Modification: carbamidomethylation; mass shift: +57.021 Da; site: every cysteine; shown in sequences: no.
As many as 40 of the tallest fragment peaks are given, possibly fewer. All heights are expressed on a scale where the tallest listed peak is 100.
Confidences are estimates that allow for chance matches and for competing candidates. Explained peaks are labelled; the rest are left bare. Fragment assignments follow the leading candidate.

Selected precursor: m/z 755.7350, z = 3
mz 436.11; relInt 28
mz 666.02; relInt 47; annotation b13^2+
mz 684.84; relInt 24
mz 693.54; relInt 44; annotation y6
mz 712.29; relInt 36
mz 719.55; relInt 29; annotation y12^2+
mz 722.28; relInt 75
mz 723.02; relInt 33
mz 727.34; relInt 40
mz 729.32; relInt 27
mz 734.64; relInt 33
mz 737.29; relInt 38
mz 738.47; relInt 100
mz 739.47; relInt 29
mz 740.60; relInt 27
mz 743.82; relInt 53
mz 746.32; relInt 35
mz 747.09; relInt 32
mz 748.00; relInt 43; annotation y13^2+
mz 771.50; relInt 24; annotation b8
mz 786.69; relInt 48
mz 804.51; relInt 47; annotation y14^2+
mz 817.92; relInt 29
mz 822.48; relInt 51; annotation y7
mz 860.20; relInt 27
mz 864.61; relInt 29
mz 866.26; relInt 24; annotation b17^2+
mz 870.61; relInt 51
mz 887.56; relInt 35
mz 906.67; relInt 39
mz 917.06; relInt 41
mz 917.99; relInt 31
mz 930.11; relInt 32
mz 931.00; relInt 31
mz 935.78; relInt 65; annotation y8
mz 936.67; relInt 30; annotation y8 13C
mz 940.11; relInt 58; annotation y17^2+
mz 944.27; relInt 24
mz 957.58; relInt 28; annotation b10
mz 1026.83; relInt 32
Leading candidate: SSLVSALLGEMNKLEGTVNFR (prob. 99%)
Bonds covered: 9 of 20; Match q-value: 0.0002; Neutral mass: 2264.183 Da; Residues the ladder does not order: S1-V4, S5-L7, M11-K13, G16-T17, V18-R21

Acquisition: The sample under study is from Magallana gigas. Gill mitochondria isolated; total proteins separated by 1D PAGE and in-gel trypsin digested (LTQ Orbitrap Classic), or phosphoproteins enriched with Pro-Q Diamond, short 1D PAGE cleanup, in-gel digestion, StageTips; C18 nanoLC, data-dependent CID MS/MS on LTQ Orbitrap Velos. Experimental condition: material: gill mitochondria; extract: phosphoprotein-enriched mitochondrial proteins. Proteolysis was carried out with trypsin. Fragments were measured at unit resolution, so match them within 0.5 m/z.